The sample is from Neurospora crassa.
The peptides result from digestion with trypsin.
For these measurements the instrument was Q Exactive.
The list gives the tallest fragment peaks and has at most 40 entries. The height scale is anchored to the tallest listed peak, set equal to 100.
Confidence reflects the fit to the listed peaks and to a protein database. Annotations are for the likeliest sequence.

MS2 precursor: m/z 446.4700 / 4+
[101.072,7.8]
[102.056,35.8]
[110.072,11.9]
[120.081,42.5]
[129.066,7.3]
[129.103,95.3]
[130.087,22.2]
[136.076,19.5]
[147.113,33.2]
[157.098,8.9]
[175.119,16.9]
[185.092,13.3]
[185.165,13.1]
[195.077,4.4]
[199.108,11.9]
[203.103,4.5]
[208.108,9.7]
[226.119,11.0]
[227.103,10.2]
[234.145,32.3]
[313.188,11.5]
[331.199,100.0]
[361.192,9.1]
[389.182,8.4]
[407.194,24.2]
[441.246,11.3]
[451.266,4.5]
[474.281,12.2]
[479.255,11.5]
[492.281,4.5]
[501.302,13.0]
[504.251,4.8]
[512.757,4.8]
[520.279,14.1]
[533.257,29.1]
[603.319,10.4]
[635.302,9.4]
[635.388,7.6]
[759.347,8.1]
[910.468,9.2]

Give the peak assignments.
{"y1": 147.11, "y2": 234.15, "y3": 331.20, "y5": 533.26, "y7": 759.35, "b3": 407.19, "b4": 520.28, "b5": 635.30, "b7": 910.47, "b8 2+": 512.76, "y1-H2O": 129.10, "y1-NH3": 130.09, "y3-H2O": 313.19, "y3-H2O 2+": 157.10, "b3-H2O": 389.18, "b8-NH3 2+": 504.25, "a4": 492.28, "PS internal": 185.09, "PE-CO internal": 199.11, "PE internal": 227.10, "immonium E": 102.06, "immonium F": 120.08, "immonium Y": 136.08}

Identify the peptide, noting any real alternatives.
1) KYDLDFKNPESDPSK: 99%

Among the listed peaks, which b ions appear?
b3, b4, b5, b7 and b8.

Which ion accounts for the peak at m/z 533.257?
m/z 533.257, ion y5, the last 5 residues (SDPSK), charge 1+.

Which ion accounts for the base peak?
The signal at m/z 331.199 is annotated y3: the last 3 residues (PSK), charge 1+.